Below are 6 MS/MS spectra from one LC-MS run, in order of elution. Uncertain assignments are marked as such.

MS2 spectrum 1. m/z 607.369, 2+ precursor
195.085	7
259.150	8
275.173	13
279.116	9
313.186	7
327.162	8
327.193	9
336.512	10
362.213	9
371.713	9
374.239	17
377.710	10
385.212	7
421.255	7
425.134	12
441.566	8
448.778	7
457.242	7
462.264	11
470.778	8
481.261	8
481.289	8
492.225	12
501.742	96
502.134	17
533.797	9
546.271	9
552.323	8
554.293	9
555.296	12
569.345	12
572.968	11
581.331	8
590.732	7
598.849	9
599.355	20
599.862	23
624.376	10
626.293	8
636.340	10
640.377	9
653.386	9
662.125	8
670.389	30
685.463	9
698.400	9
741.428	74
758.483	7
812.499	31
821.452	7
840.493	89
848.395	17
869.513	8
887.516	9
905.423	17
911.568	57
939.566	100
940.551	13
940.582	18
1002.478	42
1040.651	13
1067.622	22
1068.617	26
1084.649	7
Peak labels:
y2+ +QK	275.173
y3+ +V	374.239
y7+	758.483
y8+ +E	887.516
b4+	569.345
b5+ +T	670.389
b6+ +A	741.428
b7+ +V	840.493
b8+ +V	939.566
b9+ +Q	1067.622
y8-H2O+	869.513
b4-NH3+	552.323
b6-H2O++	362.213
a7+	812.499
a8+	911.568
parent-NH3++	598.849
b9+ isotope	1068.617
Rank 1: [Carbamidomethyl]-IRELTAVVQK
Estimated confidence: low
Next best: none close

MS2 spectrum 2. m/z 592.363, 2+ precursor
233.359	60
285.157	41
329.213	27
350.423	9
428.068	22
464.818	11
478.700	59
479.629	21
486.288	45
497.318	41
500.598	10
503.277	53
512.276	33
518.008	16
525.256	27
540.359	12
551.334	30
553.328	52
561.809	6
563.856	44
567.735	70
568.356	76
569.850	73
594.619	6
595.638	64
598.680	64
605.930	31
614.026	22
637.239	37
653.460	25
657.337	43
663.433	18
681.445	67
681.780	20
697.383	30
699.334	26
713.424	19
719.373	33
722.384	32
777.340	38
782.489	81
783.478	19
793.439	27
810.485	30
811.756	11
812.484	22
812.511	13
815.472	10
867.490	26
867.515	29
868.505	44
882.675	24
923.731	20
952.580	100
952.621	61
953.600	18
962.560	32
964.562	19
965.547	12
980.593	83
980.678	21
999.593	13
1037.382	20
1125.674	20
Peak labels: none made
Rank 1: no peptide assigned

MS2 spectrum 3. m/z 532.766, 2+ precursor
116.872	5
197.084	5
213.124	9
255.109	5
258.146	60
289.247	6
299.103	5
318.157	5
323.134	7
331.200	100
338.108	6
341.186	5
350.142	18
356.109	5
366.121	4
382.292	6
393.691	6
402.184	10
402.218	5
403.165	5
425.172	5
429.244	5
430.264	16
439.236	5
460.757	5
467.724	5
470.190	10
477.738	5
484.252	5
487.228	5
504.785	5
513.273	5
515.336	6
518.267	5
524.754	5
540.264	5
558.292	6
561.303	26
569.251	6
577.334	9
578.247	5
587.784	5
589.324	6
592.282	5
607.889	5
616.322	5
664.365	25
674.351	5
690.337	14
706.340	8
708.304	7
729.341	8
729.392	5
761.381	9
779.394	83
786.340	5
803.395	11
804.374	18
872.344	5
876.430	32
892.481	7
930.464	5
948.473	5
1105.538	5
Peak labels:
y3+ +PSK	331.200
y4+ +V	430.264
y5+ +F	577.334
y6+ +S	664.365
y7+ +D	779.394
y8+ +I	892.481
y7-H2O+	761.381
b4-H2O+	470.190
a2+	258.146
Rank 1: [Carbamidomethyl]-DIDSFVPSK
Estimated confidence: fairly high
Next best: D[Carbamidomethyl]IDSFVPSK (very low)
The fragments leave the site open.

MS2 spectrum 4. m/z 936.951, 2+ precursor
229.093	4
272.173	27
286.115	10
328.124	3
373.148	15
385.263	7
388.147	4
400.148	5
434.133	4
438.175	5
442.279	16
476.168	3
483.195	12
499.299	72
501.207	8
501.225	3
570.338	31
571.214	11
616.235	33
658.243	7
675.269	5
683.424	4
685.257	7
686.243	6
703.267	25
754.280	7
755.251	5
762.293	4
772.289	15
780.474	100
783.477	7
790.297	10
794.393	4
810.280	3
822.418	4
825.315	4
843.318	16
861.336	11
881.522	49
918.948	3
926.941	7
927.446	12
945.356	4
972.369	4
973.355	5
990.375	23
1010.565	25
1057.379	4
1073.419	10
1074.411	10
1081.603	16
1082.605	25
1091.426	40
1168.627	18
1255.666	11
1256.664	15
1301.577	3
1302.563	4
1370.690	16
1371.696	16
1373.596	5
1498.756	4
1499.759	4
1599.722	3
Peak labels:
y4+	442.279
y12+	1371.696
b3+ +GNN	286.115
b6+ +ASG	501.207
b6-H2O+	483.195
parent-H2O++	927.446
Rank 1: GNNASGMGGHRM[Oxidation]FPGPLR with an M+1 precursor
Estimated confidence: very low
Next best: GNNASGM[Oxidation]GGHRMFPGPLR with an M+1 precursor (very low)
The fragments leave the site open.

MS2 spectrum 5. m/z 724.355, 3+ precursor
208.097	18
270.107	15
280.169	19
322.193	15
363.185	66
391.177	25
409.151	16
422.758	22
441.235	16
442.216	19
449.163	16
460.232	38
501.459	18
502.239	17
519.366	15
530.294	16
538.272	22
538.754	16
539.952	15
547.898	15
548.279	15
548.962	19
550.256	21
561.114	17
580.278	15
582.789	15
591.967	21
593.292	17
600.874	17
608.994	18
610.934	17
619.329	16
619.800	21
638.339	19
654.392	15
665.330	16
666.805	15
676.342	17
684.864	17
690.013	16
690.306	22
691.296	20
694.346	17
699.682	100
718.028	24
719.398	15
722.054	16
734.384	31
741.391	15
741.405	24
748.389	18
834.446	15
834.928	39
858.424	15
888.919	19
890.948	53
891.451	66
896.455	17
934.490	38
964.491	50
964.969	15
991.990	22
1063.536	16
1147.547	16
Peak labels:
y2+ +FR	322.193
y4+ +TD	538.272
y6+ +PV	734.384
y8+ +LS	934.490
y9+ +E	1063.536
y13++	741.391
y16++ +NGQ	890.948
y17++ +F	964.491
b2+ +[Carbamidomethyl]-WF	391.177
b5+ +NGQ	690.306
y5-H2O+	619.329
a2+	363.185
y16++ isotope	891.451
Rank 1: [Carbamidomethyl]-WFNGQPIHAELSPVTDFR
Estimated confidence: low
Next best: none close

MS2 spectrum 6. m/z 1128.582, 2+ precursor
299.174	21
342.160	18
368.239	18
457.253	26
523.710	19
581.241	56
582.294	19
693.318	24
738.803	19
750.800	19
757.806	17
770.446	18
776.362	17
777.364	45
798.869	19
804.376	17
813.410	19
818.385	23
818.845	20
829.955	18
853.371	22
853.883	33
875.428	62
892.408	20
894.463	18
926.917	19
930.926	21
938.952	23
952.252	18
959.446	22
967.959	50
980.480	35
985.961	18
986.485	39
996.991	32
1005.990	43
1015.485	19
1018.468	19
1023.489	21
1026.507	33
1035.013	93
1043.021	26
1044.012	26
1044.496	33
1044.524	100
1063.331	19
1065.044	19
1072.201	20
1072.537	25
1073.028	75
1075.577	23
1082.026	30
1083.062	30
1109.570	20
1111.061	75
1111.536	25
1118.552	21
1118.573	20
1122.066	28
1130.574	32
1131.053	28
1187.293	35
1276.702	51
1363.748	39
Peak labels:
y3+ +FYK	457.253
y11+	1276.702
y12+ +S	1363.748
b5+	693.318
b8+ +TVS	980.480
y7-H2O+	894.463
y15-H2O++	829.955
b6-H2O+	776.362
b7-H2O+	875.428
Rank 1: [Carbamidomethyl]-FPDYLTVSPPIGDLQVFYK
Estimated confidence: very low
Next best: none close

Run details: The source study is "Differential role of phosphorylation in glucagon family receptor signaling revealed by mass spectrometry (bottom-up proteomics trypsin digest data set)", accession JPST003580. Organism: Homo sapiens. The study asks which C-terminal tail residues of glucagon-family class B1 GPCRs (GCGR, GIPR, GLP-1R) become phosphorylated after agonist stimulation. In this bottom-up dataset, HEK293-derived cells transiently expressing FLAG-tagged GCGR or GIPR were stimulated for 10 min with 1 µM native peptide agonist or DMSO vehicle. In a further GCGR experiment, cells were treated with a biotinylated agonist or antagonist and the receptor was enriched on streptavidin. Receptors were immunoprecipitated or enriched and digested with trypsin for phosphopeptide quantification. Proteolytic enzyme: trypsin.